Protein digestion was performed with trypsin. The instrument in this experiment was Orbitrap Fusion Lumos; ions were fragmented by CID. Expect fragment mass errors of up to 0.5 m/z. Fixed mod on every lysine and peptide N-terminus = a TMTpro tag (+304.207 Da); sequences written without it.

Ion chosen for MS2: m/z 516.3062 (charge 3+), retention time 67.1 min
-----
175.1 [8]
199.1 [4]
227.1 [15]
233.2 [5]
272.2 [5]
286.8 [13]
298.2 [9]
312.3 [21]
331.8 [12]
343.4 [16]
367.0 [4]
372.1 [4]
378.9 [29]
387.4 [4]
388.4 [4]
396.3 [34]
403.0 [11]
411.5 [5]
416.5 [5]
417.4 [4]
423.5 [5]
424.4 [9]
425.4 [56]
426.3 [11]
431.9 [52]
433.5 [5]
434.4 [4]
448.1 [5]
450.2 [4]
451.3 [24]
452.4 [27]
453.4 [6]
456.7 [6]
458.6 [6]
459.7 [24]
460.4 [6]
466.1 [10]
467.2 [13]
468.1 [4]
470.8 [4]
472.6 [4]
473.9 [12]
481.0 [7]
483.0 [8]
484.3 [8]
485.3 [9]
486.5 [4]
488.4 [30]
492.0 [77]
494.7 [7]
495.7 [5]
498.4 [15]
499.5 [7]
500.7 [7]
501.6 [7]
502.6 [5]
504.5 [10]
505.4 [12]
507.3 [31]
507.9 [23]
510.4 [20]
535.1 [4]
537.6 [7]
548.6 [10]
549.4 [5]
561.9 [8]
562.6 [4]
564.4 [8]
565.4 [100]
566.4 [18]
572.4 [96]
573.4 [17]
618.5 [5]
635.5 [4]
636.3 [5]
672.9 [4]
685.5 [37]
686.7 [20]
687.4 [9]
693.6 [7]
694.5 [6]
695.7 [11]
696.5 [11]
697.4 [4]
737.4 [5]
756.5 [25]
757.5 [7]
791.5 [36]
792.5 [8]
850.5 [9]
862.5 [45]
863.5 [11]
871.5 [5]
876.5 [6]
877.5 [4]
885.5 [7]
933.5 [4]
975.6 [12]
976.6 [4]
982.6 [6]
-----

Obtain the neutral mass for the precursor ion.
1545.897 Da; that is (m/z − 1.00728) times 3.

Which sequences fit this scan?
FLPEALFLHR [99%]

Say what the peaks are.
565.4  b2
572.4  y4
492.0  y8^2
425.4  y3
431.9  b5^2
862.5  b5
685.5  y5
791.5  b4
396.3  b4^2
488.4  b6^2
378.9  y6^2
452.4  b1
756.5  y6
312.3  y2
510.4  precursor-H2O^3
566.4  b2 13C
573.4  y4 13C
343.4  y5^2
286.8  y4^2
975.6  b6
863.5  b5 13C
426.3  y3 13C
548.6  y9^2
424.4  a1
792.5  b4 13C
561.9  b7^2
175.1  y1
885.5  y7
757.5  y6 13C
982.6  y8
453.4  b1 13C
976.6  b6 13C

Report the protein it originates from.
Dol-P-Man:Man(5)GlcNAc(2)-PP-Dol alpha-1,3-mannosyltransferase (ALG3, Q92685), residues 278 to 287.